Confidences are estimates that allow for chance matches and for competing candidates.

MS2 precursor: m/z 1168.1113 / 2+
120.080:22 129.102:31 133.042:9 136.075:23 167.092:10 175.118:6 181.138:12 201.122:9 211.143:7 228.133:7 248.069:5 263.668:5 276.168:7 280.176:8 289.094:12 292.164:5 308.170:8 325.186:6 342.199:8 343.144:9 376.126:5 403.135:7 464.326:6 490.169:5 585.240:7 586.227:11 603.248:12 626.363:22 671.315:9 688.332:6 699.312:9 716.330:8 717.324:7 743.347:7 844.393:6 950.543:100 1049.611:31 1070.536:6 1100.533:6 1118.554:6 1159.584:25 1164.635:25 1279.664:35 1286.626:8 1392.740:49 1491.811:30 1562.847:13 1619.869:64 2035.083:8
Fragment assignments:
626.36 y5
950.54 y8
1049.61 y9
1164.64 y10
1279.66 y11
1392.74 y12
1491.81 y13
1562.85 y14
1619.87 y15
201.12 b2
603.25 b5
716.33 b6
844.39 b8
129.10 y1-H2O
343.14 b3-H2O
585.24 b5-H2O
586.23 b5-NH3
699.31 b6-NH3
1159.58 prec-NH3 2+
228.13 int NL
248.07 int SC[Carbamidomethyl]
276.17 int FK
289.09 int C[Carbamidomethyl]Q
325.19 int PVQ
376.13 int SC[Carbamidomethyl]Q
403.14 int C[Carbamidomethyl]QN
490.17 int SC[Carbamidomethyl]QN
120.08 Imm-F
133.04 Imm-C(cam)
Possible identities:
- LSC[Carbamidomethyl]QNLGAVLDDVPVQGFFKK: 99%
Chemical formula: C105H167N27O31S
Intensity explained: 78%
Backbone bonds with an ion: 11 of 20
From protein: Protein RRP5 homolog (PDCD11, Q14690)

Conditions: The sample derives from Homo sapiens. Fragmentation: HCD.